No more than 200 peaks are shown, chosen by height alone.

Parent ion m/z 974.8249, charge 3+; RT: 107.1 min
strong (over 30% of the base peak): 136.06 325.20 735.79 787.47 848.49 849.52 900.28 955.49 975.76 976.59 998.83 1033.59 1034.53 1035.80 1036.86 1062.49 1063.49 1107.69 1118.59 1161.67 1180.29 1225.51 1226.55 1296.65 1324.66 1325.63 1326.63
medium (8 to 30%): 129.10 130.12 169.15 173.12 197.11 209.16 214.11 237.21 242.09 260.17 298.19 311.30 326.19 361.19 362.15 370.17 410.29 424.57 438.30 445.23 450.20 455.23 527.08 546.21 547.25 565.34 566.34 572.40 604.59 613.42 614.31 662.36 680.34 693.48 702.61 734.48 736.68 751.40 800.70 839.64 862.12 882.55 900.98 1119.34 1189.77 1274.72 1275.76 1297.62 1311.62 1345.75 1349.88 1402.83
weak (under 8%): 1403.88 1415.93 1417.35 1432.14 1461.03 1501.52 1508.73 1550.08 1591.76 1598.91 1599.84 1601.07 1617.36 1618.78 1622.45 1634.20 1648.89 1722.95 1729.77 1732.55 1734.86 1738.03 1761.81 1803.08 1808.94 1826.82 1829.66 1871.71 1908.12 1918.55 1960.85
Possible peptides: {"(ac)-MESRPGSFQYVPVQLQGGAPWGFTLK": "99%"}
Chemical formula: C135H200N34O37S
Theoretical neutral mass: 2921.4534 Da
Precursor mass error: -0.2 ppm
Matched intensity: 36%
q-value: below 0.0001
Source protein: Protein Shroom4 (Shroom4, Q1W617)
Organism: Mus musculus
Neutral mass: 2921.453 Da
Order not fixed by the main ion series: M1-R4, P5-S7, F8-Q9, P12-V13, G17-A19, P20-W21, G22-F23, L25-K26
Fragment ions:
- y1-H2O, 129.10
- immonium Y, 136.06
- y2, 260.17
- y3, 361.19
- b4, 546.21
- y5, 565.34
- b10 2+, 613.42
- y6-NH3, 734.48
- y6 or y14 2+, 751.40
- b7, 787.47
- y7, 848.49
- y10, 1033.59
- y10 M+1, 1034.53
- b9, 1062.49
- y11, 1161.67
- b10, 1225.51
- b10 M+1, 1226.55
- y12, 1274.72
- y12 M+1, 1275.76
- a11, 1296.65
- b11, 1324.66
- y13, 1402.83
- y13 M+1, 1403.88
- y15, 1598.91
- y15 M+1, 1599.84
- b14, 1648.89

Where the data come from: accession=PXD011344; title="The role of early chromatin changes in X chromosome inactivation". Derived from Mus musculus. Recorded for this sample: strain: TX1072 female embryonic stem cell line or derived clone; material: embryonic stem cell nuclear extract; extract: anti-FLAG immunoprecipitation, on-bead digest. Digestion protease: trypsin. The spectra come from Orbitrap Fusion, and fragmentation was by HCD. Fragment masses are of low resolution, good to about 0.5 m/z.